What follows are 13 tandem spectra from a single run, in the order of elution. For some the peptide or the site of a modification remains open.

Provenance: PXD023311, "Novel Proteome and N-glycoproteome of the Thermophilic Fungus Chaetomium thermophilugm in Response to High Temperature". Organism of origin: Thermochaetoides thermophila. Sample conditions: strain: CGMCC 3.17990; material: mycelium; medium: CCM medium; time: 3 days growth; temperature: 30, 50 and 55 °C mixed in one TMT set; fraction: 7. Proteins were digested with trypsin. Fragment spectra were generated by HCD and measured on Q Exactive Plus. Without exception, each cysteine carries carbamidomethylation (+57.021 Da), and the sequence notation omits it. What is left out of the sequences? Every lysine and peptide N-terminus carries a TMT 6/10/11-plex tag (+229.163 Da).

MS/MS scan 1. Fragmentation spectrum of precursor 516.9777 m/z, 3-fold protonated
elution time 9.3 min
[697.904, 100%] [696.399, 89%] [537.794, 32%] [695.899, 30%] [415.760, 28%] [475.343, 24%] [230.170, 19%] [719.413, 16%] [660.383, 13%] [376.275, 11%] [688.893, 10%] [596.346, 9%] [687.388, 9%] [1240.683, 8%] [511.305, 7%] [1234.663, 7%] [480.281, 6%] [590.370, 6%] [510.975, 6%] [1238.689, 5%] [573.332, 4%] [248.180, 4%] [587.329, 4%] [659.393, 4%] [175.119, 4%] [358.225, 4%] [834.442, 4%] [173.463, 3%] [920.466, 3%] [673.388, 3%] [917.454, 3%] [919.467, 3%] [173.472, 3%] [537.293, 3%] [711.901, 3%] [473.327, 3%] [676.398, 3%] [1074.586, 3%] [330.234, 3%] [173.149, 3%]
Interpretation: QKDEDVK (almost certain)
Peak assignments: 537.79 b5++; 415.76 b3++; 475.34 y2; 230.17 whole tag; 719.41 y4; 376.28 y1; 596.35 y6++; 511.31 prec-NH3+++; 480.28 b4++; 590.37 y3; 510.98 prec-H2O+++; 587.33 b6++; 358.23 b1; 834.44 y5; 1074.59 b5; 330.23 a1

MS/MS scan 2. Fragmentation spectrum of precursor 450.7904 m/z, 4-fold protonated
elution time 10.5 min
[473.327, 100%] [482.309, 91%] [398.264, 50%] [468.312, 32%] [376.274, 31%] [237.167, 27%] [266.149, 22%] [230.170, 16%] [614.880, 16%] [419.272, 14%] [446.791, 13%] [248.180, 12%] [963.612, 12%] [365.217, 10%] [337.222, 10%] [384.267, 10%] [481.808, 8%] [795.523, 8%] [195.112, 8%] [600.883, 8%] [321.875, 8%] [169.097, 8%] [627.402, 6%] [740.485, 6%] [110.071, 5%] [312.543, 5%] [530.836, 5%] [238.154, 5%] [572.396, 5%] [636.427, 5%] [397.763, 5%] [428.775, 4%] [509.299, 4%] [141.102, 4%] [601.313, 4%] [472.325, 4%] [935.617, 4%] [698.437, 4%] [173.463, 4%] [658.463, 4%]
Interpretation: AKHPAPPAVPK (almost certain)
Peak assignments: 473.33 y2; 482.31 b5++; 398.26 b3++; 376.27 y1; 237.17 y2++; 266.15 internal PAP; 230.17 whole tag; 614.88 b8++; 419.27 y6++; 446.79 b4++; 963.61 b5; 365.22 internal PPAV; 795.52 b3; 195.11 internal PP; 321.88 b5+++; 169.10 internal PA; 740.49 y5; 110.07 Imm-H; 530.84 b6++; 572.40 y3; 141.10 internal PA-CO; 935.62 a5; 658.46 b2

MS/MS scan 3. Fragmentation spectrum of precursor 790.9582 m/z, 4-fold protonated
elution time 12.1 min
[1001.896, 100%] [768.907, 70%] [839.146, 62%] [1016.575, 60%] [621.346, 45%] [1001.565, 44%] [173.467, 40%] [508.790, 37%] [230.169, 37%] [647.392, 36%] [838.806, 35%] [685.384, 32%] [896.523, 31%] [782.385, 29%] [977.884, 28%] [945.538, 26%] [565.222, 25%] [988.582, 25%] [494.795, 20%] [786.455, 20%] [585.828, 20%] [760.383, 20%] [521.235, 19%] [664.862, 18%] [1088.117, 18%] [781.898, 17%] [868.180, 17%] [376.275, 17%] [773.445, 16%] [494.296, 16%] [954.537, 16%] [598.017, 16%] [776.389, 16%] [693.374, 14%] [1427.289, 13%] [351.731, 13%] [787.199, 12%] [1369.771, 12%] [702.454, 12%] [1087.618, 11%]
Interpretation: AEEAKPAVDGEKKEDAAEK (about even)
Peak assignments: 839.15 b15+++ iso1; 230.17 whole tag; 647.39 y4; 838.81 b15+++; 685.38 b9++; 896.52 y10++; 786.46 prec-H2O++++; 1088.12 y14++ iso1; 868.18 y16+++; 376.28 y1; 494.30 b5++; 598.02 y10+++; 1369.77 b9; 1087.62 y14++

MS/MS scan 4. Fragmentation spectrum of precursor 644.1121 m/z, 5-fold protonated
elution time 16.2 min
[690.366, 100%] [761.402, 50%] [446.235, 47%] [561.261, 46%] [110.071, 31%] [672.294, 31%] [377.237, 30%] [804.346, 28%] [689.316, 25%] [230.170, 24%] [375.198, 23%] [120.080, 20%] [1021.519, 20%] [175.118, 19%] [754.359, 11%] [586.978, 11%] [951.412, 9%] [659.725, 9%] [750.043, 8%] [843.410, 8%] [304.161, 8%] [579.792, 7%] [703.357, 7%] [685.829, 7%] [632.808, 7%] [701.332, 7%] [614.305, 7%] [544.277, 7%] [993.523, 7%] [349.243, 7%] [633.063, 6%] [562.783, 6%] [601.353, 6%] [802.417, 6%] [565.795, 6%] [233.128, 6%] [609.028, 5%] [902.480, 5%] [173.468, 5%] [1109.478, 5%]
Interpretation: FPTDAPYHAGDKPHDGTFDQDAAER (almost certain)
Peak assignments: 690.37 b4; 761.40 b5; 446.24 y4; 561.26 y5; 110.07 Imm-H; 672.29 y6-NH3; 377.24 b1; 804.35 y7; 689.32 y6; 230.17 whole tag; 375.20 y3; 120.08 Imm-F; 1021.52 b7; 175.12 y1; 586.98 b12+++; 951.41 y8; 843.41 b19+++; 304.16 y2; 579.79 b8++; 703.36 b15+++; 701.33 b11++; 993.52 a7; 349.24 a1; 601.35 internal AGDK; 1109.48 y10

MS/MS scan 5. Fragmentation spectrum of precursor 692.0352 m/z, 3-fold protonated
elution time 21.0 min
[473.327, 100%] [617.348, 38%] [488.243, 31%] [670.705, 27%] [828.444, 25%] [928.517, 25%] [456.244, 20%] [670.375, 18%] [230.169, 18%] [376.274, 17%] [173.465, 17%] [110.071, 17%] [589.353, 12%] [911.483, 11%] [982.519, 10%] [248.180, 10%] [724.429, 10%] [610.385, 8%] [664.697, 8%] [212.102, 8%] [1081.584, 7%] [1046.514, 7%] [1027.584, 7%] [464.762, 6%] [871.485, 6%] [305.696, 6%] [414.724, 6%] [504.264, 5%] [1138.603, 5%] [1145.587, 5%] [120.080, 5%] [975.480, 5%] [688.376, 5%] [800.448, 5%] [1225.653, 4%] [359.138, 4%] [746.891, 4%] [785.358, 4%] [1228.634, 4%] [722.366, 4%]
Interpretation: none found

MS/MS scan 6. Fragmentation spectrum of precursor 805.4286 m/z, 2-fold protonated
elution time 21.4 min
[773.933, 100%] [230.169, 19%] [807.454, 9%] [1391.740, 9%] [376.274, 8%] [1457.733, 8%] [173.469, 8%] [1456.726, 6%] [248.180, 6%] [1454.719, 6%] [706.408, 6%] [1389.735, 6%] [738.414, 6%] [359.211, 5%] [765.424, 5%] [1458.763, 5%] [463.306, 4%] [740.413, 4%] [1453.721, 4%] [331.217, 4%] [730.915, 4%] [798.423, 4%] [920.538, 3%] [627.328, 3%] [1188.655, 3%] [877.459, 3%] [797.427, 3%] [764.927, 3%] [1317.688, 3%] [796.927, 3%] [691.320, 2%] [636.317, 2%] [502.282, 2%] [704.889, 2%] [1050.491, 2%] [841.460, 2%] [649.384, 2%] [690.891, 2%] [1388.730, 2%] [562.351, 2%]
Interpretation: not identified

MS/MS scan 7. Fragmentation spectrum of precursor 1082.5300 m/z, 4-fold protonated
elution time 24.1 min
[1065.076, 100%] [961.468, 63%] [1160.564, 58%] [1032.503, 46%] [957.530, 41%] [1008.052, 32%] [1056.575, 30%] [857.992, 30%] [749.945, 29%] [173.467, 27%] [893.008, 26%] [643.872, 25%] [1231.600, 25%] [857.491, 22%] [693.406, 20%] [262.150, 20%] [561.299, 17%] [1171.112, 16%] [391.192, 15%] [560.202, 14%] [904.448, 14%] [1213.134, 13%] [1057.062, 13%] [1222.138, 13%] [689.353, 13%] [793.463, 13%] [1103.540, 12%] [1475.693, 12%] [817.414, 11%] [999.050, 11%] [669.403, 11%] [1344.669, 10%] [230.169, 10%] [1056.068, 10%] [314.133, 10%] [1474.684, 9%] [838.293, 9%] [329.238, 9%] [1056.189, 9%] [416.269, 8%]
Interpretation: not identified

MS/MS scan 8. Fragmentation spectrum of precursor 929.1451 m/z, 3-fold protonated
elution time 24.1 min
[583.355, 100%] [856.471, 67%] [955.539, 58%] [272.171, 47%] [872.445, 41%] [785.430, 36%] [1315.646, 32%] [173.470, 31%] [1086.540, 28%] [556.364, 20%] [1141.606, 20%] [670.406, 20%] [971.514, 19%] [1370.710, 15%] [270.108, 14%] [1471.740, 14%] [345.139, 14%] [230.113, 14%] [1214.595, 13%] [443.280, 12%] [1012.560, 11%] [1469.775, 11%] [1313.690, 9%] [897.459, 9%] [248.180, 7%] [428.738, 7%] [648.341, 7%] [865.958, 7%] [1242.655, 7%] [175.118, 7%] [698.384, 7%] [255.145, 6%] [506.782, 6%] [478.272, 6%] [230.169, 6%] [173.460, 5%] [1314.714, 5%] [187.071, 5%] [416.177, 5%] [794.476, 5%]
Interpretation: unidentified

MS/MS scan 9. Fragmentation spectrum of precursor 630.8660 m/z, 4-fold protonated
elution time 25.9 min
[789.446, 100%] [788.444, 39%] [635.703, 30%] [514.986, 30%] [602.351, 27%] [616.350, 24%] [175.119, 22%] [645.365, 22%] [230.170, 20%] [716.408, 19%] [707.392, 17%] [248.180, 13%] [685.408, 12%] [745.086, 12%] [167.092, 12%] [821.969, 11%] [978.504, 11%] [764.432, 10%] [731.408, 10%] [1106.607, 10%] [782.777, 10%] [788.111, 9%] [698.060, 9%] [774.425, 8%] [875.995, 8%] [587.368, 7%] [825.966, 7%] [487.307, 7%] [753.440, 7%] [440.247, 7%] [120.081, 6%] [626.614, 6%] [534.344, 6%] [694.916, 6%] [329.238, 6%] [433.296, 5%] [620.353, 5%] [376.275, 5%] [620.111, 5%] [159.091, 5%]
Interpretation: VATDKPKDFDEWILR (almost certain)
Peak assignments: 635.70 y11+++; 514.99 b8+++; 602.35 b10+++; 616.35 b4; 175.12 y1; 645.37 b11+++; 230.17 whole tag; 716.41 y5; 707.39 b12+++; 745.09 b13+++; 978.50 y7; 731.41 y14+++; 782.78 b14+++; 774.43 y10++; 587.37 y4; 487.31 b5++; 120.08 Imm-F; 626.61 prec-NH3++++; 329.24 b1; 159.09 Imm-W

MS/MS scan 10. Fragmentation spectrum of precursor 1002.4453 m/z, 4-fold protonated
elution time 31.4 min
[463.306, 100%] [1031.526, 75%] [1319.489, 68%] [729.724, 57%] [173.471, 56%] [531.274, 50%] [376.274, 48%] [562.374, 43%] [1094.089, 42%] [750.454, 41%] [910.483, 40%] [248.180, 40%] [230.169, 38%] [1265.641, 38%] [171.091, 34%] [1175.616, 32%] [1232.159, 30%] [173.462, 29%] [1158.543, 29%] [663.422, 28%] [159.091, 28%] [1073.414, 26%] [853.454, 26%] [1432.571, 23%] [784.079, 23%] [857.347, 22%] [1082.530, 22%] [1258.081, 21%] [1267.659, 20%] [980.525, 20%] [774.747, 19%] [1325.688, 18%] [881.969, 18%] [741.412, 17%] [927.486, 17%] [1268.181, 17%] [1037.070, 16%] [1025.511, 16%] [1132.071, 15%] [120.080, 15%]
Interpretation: unidentified

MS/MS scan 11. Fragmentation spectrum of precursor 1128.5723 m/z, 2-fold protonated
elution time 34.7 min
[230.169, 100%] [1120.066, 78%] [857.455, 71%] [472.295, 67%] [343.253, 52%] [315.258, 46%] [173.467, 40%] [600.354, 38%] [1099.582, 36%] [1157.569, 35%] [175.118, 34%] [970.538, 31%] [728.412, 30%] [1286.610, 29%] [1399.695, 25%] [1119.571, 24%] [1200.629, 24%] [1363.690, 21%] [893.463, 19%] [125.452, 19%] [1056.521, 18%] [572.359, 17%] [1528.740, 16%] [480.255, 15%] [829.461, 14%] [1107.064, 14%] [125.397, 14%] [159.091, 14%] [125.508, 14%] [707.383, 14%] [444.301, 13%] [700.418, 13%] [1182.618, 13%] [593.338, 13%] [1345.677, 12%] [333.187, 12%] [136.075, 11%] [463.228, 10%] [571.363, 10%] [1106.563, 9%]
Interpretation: IEQQEIETYWNIFSAR (almost certain)
Peak assignments: 230.17 whole tag; 1120.07 prec-NH3++; 857.46 b5; 472.30 b2; 343.25 b1; 315.26 a1; 600.35 b3; 1099.58 b7; 1157.57 y9; 175.12 y1; 970.54 b6; 728.41 b4; 1286.61 y10; 1399.70 y11; 1119.57 prec-H2O++; 1200.63 b8; 1363.69 b9; 893.46 y7; 1056.52 y8; 572.36 a3; 1528.74 y12; 480.26 y4; 829.46 a5; 159.09 Imm-W; 707.38 y6; 444.30 a2; 700.42 a4; 1182.62 b8-H2O; 593.34 y5; 1345.68 b9-H2O; 333.19 y3; 136.08 Imm-Y; 463.23 y4-NH3

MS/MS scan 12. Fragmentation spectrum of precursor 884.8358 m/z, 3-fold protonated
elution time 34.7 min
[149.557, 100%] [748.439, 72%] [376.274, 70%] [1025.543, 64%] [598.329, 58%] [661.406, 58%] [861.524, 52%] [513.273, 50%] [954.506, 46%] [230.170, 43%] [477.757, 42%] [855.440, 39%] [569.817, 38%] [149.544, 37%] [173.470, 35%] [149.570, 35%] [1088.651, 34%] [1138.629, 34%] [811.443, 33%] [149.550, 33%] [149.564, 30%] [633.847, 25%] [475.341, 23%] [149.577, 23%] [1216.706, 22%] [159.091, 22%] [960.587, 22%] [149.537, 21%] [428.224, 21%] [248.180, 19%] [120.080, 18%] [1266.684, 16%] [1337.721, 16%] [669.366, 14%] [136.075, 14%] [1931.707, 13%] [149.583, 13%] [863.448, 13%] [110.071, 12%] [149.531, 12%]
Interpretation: not identified

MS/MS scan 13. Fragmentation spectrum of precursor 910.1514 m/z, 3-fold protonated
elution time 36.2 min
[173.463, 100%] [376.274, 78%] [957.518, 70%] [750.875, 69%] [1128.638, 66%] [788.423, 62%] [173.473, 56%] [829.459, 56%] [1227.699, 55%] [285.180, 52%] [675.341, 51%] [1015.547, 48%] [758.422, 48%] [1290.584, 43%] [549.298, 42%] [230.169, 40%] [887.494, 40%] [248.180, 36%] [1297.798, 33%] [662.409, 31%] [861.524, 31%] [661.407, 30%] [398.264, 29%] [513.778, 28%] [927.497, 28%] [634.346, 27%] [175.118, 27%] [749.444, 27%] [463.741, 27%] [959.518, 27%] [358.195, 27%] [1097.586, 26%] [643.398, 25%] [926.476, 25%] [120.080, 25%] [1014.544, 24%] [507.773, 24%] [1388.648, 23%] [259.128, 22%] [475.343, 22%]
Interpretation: no peptide assigned
Several fragments fit a peptide of similar m/z: ISNVDAQGSGDNIVIQVIGEISNR (3+), giving 175.12 y1; 643.40 b4; 675.34 y6; 758.42 b5; 788.42 y7; 829.46 b6; 887.49 y8; 957.52 b7; 1014.54 b8; 1015.55 y9; 1128.64 y10; 1227.70 y11